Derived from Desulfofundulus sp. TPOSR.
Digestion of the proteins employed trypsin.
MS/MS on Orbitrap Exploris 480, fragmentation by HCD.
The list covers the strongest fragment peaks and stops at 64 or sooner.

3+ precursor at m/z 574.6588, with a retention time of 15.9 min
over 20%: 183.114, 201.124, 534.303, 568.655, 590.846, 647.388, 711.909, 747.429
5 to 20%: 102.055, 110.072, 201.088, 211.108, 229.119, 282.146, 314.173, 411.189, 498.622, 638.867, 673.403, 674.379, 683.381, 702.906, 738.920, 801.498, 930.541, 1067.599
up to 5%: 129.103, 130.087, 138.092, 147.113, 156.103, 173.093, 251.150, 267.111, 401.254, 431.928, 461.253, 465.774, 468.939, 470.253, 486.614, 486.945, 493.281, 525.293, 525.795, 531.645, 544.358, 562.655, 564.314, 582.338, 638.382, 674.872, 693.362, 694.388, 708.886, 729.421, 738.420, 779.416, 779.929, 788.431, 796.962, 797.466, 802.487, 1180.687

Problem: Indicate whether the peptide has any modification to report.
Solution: None.

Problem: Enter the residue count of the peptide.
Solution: The peptide is 14 residues long.

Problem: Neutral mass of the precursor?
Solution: (m/z − 1.00728) × 3 = 1720.955 Da.

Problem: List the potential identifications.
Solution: EVAELLHEKERLQK
Estimated probability: 99%

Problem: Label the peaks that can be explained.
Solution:
| m/z | ion |
|---|---|
| 147.113 | y1+ |
| 544.358 | y4+ |
| 673.403 | y5+ |
| 801.498 | y6+ |
| 401.254 | y6++ |
| 930.541 | y7+ |
| 465.774 | y7++ |
| 1067.599 | y8+ |
| 534.303 | y8++ |
| 1180.687 | y9+ |
| 590.846 | y9++ |
| 647.388 | y10++ |
| 711.909 | y11++ |
| 747.429 | y12++ |
| 498.622 | y12+++ |
| 796.962 | y13++ |
| 531.645 | y13+++ |
| 229.119 | b2+ |
| 788.431 | b13++ |
| 129.103 | y1-H2O+ |
| 130.087 | y1-NH3+ |
| 525.795 | y8-NH3++ |
| 582.338 | y9-NH3++ |
| 638.382 | y10-H2O++ |
| 702.906 | y11-H2O++ |
| 738.420 | y12-H2O++ |
| 738.920 | y12-NH3++ |
| 211.108 | b2-H2O+ |
| 282.146 | b3-H2O+ |
| 411.189 | b4-H2O+ |
| 102.055 | a1+ |
| 201.124 | a2+ |
| 568.655 | p-H2O+++ |
| 173.093 | int(AE-CO) |
| 201.088 | int(AE) |
| 251.150 | int(LH) |
| 267.111 | int(HE) |
| 314.173 | int(AEL) |
| 493.281 | int(ELLH) |
| 110.072 | imm H |
| 797.466 | y13++ M+1 |